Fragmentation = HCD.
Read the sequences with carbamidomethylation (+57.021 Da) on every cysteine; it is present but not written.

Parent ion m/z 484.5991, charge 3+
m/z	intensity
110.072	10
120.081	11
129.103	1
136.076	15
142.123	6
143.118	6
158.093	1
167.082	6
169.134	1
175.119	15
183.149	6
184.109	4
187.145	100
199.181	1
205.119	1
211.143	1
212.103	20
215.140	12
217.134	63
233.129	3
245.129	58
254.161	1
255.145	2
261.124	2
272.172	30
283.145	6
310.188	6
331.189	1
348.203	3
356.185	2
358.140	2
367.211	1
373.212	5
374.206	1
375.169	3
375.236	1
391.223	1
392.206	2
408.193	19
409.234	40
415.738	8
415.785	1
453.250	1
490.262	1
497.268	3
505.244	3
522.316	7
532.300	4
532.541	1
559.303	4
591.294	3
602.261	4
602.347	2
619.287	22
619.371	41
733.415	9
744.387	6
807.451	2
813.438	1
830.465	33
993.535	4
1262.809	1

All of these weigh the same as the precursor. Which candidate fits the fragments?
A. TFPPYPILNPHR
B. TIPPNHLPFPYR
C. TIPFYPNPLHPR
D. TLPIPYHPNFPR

C: TIPFYPNPLHPR. b and y ion matches: 3 for A, 2 for B, 14 for C and 3 for D.

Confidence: 99%
Marked peaks: 175.12 [y1] | 272.17 [y2] | 409.23 [y3] | 205.12 [y3++] | 522.32 [y4] | 619.37 [y5] | 310.19 [y5++] | 733.42 [y6] | 367.21 [y6++] | 830.47 [y7] | 415.74 [y7++] | 993.54 [y8] | 497.27 [y8++] | 215.14 [b2] | 158.09 [y1-NH3] | 254.16 [y2-H2O] | 255.15 [y2-NH3] | 391.22 [y3-H2O] | 392.21 [y3-NH3] | 602.35 [y5-NH3] | 813.44 [y7-NH3] | 187.15 [a2] | 183.15 [IP-CO internal] | 184.11 [PN-CO internal] | 211.14 [IP internal] | 212.10 [PN internal] | 217.13 [PF-CO internal] | 233.13 [YP-CO internal] | 245.13 [PF internal] | 261.12 [YP internal] | 348.20 [PLH internal] | 375.17 [YPN internal] | 408.19 [PFY internal] | 505.24 [PFYP internal] | 559.30 [PNPLH internal] | 619.29 [PFYPN internal] | 110.07 [immonium H] | 120.08 [immonium F] | 136.08 [immonium Y]